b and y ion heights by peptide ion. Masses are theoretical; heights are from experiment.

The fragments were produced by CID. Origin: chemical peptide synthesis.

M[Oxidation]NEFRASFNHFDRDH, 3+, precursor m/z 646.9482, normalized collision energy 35
214.106	1	y3^2
262.086	1	b2
271.104	1	y2
345.154	2	y5^2
347.652	1	b5^2
383.171	1	b6^2
391.128	2	b3
413.683	4	y6^2
427.205	4	y3
470.705	1	y7^2
500.221	1	b8^2
538.197	1	b4
542.232	7	y4
544.239	2	y8^2
557.243	3	b9^2
587.755	1	y9^2
623.273	2	y10^2
625.772	100	b10^2
689.300	15	y5
694.298	1	b5
699.306	6	b11^2
701.324	1	y11^2
756.820	9	b12^2
774.858	5	y12^2
826.359	4	y6
834.870	2	b13^2
839.379	4	y13^2
852.367	3	b7
892.384	27	b14^2
896.401	2	y14^2
940.402	1	y7
999.435	2	b8
1087.470	1	y8
1113.478	6	b9
1174.502	1	y9
1245.540	1	y10
1250.537	1	b10
1512.632	1	b12

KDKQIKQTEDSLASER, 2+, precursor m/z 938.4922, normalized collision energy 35
304.162	1	y2
372.224	5	b3
391.194	2	y3
462.231	3	y4
500.283	2	b4
550.309	1	b9^2
568.265	1	y10^2
575.315	2	y5
613.367	13	b5
632.312	1	y11^2
651.338	1	b11^2
662.347	53	y6
688.854	1	y12^2
741.462	13	b6
752.884	4	y13^2
777.374	13	y7
786.915	1	b14^2
816.931	100	y14^2
851.436	9	b15^2
869.520	5	b7
874.445	28	y15^2
906.416	9	y8
970.568	3	b8
1007.464	30	y9
1099.611	7	b9
1135.523	27	y10
1214.638	30	b10
1263.618	44	y11
1301.670	1	b11
1376.702	21	y12
1414.754	3	b12
1485.791	3	b13
1504.760	7	y13
1572.823	1	b14
1632.855	1	y14
1701.865	5	b15
1747.882	1	y15

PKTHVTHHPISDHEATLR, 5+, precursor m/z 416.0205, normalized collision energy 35
155.425	1	b4^3
164.105	1	b3^2
175.119	5	y1
188.448	1	b5^3
195.129	2	y3^2
222.131	1	b6^3
226.155	2	b2
232.634	4	b4^2
281.144	1	y7^3
282.169	7	b5^2
288.203	5	y2
295.169	1	y5^2
310.154	1	y8^3
313.503	6	b8^3
327.203	1	b3
345.854	1	b9^3
347.849	1	y9^3
363.698	6	y6^2
380.200	100	y10^3
383.549	4	b10^3
389.251	12	y3
401.222	16	b7^2
412.560	1	b11^3
421.212	2	y7^2
425.886	5	y11^3
450.902	9	b12^3
460.288	33	y4
464.728	23	y8^2
469.751	31	b8^2
471.573	8	y12^3
496.588	10	b13^3
505.255	18	y13^3
518.278	1	b9^2
521.270	5	y9^2
538.278	9	y14^3
539.602	2	b14^3
563.281	3	b15^3
563.330	3	b5
569.796	21	y10^2
574.820	1	b10^2
589.330	7	y5
596.964	1	b16^3
617.647	2	y16^3
618.336	1	b11^2
634.659	1	b17^3
638.326	4	y11^2
660.345	1	y17^3
664.378	1	b6
675.849	11	b12^2
706.855	1	y12^2
726.389	1	y6
744.379	1	b13^2
757.379	1	y13^2
801.437	2	b7
808.900	1	b14^2
841.416	1	y7
844.419	1	b15^2
925.966	1	y16^2
928.448	1	y8
938.495	1	b8
1041.532	1	y9

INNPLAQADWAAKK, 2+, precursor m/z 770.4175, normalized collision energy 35
228.134	6	b2
275.208	5	y2
342.177	9	b3
346.245	6	y3
395.216	2	y7^2
417.282	8	y4
439.230	4	b4
459.246	1	y8^2
551.306	5	y10^2
552.314	8	b5
599.833	67	y11^2
603.361	74	y5
623.351	14	b6
656.854	100	y12^2
697.365	4	b13^2
713.875	27	y13^2
718.388	22	y6
751.410	16	b7
789.425	38	y7
822.447	7	b8
917.484	51	y8
937.474	33	b9
988.521	64	y9
1101.605	14	y10
1123.553	6	b10
1194.590	6	b11
1198.658	98	y11
1265.627	8	b12
1312.701	11	y12
1393.722	5	b13
1426.744	1	y13

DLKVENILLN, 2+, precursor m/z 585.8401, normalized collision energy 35
229.118	7	b2
246.145	5	y2
293.166	1	b5^2
350.187	1	b6^2
357.213	10	b3
359.229	8	y3
406.729	3	b7^2
456.282	6	b4
463.271	32	b8^2
472.313	4	y4
519.813	100	b9^2
528.327	1	y9^2
585.324	1	b5
586.356	1	y5
699.367	9	b6
715.398	1	y6
812.451	32	b7
814.467	4	y7
925.535	42	b8
942.562	3	y8
1038.619	12	b9
1055.646	1	y9

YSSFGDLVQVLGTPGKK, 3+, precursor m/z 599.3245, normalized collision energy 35
215.145	1	y4^2
251.103	8	b2
275.208	1	y2
294.179	1	y6^2
332.229	1	y3
338.135	1	b3
350.721	1	y7^2
400.255	1	y8^2
429.282	1	y4
464.285	1	y9^2
485.203	1	b4
513.819	3	y10^2
530.330	1	y5
542.225	1	b5
570.361	2	y11^2
587.351	21	y6
627.874	3	y12^2
656.385	22	y13^2
657.251	3	b6
700.435	1	y7
729.919	18	y14^2
770.336	1	b7
773.435	100	y15^2
799.504	3	y8
816.951	22	y16^2
825.430	1	b16^2
869.404	1	b8
927.562	1	y9
997.463	1	b9
1026.631	1	y10
1096.531	1	b10
1139.715	1	y11
1209.615	1	b11
1367.684	1	b13

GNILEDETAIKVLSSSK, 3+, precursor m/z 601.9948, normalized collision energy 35
172.072	5	b2
204.608	1	y4^2
234.145	1	y2
261.150	1	y5^2
285.156	34	b3
321.177	1	y3
374.732	4	y7^2
398.240	15	b4
408.209	2	y4
431.274	2	y8^2
466.792	3	y9^2
517.316	3	y10^2
521.293	3	y5
527.282	5	b5
581.838	7	y11^2
592.812	1	b11^2
620.361	3	y6
642.309	2	b6
642.346	2	b12^2
742.404	3	b14^2
748.456	1	y7
771.352	1	b7
785.920	1	b15^2
816.956	100	y15^2
829.436	1	b16^2
861.540	1	y8
872.400	1	b8
873.978	1	y16^2
932.578	1	y9
943.437	1	b9
1033.625	1	y10
1056.521	2	b10
1162.668	1	y11
1184.616	1	b11

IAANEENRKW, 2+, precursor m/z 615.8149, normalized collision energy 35
185.128	6	b2
205.097	4	y1
256.166	4	b3
333.192	4	y2
366.693	1	y5^2
370.208	3	b4
431.214	4	y6^2
449.723	1	b8^2
488.236	25	y7^2
489.293	6	y3
499.251	5	b5
513.770	27	b9^2
523.754	100	y8^2
559.273	57	y9^2
603.336	16	y4
628.294	1	b6
732.379	24	y5
742.337	1	b7
861.421	14	y6
898.438	10	b8
975.464	14	y7
1026.533	9	b9
1046.501	16	y8
1117.538	2	y9

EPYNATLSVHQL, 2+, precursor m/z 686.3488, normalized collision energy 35
227.103	1	b2
260.160	4	y2
390.166	1	b3
397.219	53	y3
399.229	1	y7^2
434.748	1	y8^2
491.769	1	y9^2
496.288	19	y4
504.209	1	b4
556.772	3	b10^2
573.301	8	y10^2
575.246	2	b5
583.320	100	y5
620.801	8	b11^2
621.828	3	y11^2
696.404	27	y6
789.378	4	b7
797.452	57	y7
868.489	16	y8
876.410	1	b8
975.478	2	b9
982.532	8	y9
1112.537	3	b10
1145.595	2	y10
1240.596	1	b11
1242.648	1	y11

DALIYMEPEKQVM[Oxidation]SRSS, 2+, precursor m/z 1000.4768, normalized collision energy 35
300.155	8	b3
349.183	1	y3
413.239	8	b4
436.215	5	y4
469.740	1	y8^2
534.261	1	y9^2
576.303	10	b5
582.788	6	y10^2
583.250	8	y5
647.309	2	y11^2
682.319	6	y6
707.343	7	b6
709.355	1	b12^2
712.829	8	y12^2
794.361	22	y13^2
810.377	12	y7
826.389	1	b14^2
836.386	11	b7
850.903	19	y14^2
904.440	10	b15^2
907.445	9	y15^2
938.472	21	y8
942.963	32	y16^2
947.956	16	b16^2
1062.481	3	b9
1067.515	3	y9
1164.568	100	y10
1190.576	2	b10
1293.610	29	y11
1318.635	5	b11
1417.703	6	b12
1424.651	24	y12
1564.739	2	b13
1587.714	24	y13
1651.771	1	b14
1700.798	3	y14
1813.882	1	y15